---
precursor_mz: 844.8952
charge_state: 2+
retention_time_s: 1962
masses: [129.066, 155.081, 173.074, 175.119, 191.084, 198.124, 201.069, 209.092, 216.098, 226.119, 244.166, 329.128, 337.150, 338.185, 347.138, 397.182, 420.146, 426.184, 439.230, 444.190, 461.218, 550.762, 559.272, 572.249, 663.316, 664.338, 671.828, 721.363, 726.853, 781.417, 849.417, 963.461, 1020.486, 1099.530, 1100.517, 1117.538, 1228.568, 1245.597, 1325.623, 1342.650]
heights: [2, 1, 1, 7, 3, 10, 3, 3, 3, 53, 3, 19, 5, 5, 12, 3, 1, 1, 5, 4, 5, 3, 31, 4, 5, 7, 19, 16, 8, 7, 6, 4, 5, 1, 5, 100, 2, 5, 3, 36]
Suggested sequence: MSQPQPGNQGPQTYR
Assignment confidence: high
Other contenders: none
Modified residues: none; Elemental formula: C70H109N23O24S; Calculated mass: 1687.7737 Da; Mass error: +1.3 ppm; Share of listed intensity explained: 93%; From protein: RING-type E3 ubiquitin-protein ligase PPIL2 (Ppil2, Q9D787); Protein positions: 464-478; Taxon: Mus musculus
Marked peaks: 155.08 int(PG); 175.12 y1; 191.08 a2; 198.12 int(QP-CO); 201.07 b2-H2O; 216.10 int(SQ); 226.12 int(QP); 329.13 b3-H2O; 338.19 y2; 347.14 b3; 397.18 int(QPGN); 426.18 b4-H2O; 439.23 y3; 444.19 b4; 550.76 y10-NH3(2+); 559.27 y10(2+); 572.25 b5; 663.32 y12-NH3(2+); 664.34 y5; 671.83 y12(2+); 721.36 y6; 726.85 y13-H2O(2+); 849.42 y7; 963.46 y8; 1020.49 y9; 1099.53 y10-H2O; 1100.52 y10-NH3; 1117.54 y10; 1228.57 y11-NH3; 1245.60 y11; 1325.62 y12-NH3; 1342.65 y12

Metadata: Sample from Mus musculus. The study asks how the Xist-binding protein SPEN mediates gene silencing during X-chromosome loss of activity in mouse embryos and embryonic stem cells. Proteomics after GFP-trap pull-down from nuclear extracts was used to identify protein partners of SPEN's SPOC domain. Sample details: material: nuclear extract; extract: GFP-trap immunoprecipitate. Digestion protease: trypsin. The instrument in this experiment was Q Exactive HF-X; ions were fragmented by HCD.